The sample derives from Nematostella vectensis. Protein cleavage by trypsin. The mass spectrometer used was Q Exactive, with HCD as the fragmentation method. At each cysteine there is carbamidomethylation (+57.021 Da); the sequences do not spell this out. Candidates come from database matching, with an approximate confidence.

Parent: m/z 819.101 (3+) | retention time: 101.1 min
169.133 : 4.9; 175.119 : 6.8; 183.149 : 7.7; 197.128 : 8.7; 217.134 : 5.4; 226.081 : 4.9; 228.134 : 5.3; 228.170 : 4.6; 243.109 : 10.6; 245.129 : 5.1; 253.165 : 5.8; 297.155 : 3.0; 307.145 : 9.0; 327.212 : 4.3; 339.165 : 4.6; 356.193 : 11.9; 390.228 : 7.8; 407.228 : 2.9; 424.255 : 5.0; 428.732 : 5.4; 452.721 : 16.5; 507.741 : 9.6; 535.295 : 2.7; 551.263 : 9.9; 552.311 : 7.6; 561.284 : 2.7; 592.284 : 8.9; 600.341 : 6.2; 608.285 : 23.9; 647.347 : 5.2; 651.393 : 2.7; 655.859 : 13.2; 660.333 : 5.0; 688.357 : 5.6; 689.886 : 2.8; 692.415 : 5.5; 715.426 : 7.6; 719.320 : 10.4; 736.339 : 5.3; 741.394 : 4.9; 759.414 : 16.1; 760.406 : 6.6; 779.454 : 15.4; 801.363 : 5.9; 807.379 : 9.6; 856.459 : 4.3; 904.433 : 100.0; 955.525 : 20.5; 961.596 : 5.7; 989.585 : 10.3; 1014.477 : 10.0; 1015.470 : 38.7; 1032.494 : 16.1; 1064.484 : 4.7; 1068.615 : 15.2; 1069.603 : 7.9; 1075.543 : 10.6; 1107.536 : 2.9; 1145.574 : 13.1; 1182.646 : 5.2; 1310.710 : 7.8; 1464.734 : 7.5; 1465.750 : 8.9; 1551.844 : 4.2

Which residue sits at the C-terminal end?
K = lysine.

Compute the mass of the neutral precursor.
Computed: 2454.281 Da. Method: (m/z − 1.00728) × 3.

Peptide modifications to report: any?
No modification to report.

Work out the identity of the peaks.
y2 = 307.145; y4 = 551.263; y5 = 608.285; y6 = 736.339; y7 = 807.379; y8 = 904.433; y8^2+ = 452.721; y9 = 1032.494; y10 = 1145.574; b2 = 228.170; b8 = 856.459; b8^2+ = 428.732; b9 = 955.525; b10 = 1068.615; b11 = 1182.646; b12 = 1310.710; b12^2+ = 655.859; b14 = 1551.844; y6-NH3 = 719.320; y9-NH3 = 1015.470; b7-H2O = 741.394; b12-NH3^2+ = 647.347; internal PV-CO = 169.133; internal PV = 197.128; internal PF-CO = 217.134; internal LN = 228.134; internal NQ = 243.109; internal PF = 245.129; internal QPA = 297.155; internal LNQ = 356.193; internal PVLN = 424.255; internal PVLNQ = 552.311

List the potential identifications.
VKIDMTAPVLNQIQPAQGPFCK - 99%

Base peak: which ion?
The peak at m/z 904.433 is y8: the last 8 residues (PAQGPFCK), charge 1+.

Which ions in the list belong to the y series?
y2, y4, y5, y6, y7, y8, y9 and y10.

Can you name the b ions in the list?
b2, b8, b9, b10, b11, b12 and b14.